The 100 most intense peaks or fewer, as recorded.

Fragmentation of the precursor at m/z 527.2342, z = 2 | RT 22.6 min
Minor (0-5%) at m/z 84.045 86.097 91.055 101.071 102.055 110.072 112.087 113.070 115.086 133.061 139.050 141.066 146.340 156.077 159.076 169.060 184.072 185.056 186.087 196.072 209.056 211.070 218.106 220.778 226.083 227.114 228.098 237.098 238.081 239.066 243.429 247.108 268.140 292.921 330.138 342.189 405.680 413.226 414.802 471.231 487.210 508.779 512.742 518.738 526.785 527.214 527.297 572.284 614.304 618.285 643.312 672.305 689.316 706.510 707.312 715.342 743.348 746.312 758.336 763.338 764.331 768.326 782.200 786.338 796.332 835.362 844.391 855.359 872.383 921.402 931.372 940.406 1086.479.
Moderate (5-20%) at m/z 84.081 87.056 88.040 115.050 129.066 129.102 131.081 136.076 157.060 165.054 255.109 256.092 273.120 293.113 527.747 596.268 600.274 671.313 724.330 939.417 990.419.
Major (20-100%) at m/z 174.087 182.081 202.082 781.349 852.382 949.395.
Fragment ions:
182.081	y1 +Y
596.268	y4 +REE
724.330	y5 +Q
781.349	y6 +G
852.382	y7 +A
939.417	y8 +S
202.082	b2 +NS
273.120	b3 +A
330.138	b4 +G
614.304	b6 +QR
743.348	b7 +E
872.383	b8 +E
293.113	y2-18
707.312	y5-17
763.338	y6-18
764.331	y6-17
835.362	y7-17
921.402	y8-18
184.072	b2-18
185.056	b2-17
255.109	b3-18
256.092	b3-17
855.359	b8-17
87.056	a1
174.087	a2
844.391	a8
129.066	internal-AG
131.081	internal-SA-28
141.066	internal-SA-18
159.076	internal-SA
186.087	internal-GQ
342.189	internal-GQR
413.226	internal-AGQR
471.231	internal-GQRE
84.045	immonium E-18
101.071	immonium Q
102.055	immonium E
112.087	immonium R-17
136.076	immonium Y
First choice: NSAGQREEY
Confidence: 0.99
Cleavages seen: 8 of 8
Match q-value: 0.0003
Residues the ladder does not order: none

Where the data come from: Source organism: Homo sapiens. Conditions of this sample: extract: MHC class I immunoprecipitated peptides. These peptides were analyzed without prior protease digestion. Mass spectrometer: orbitrap.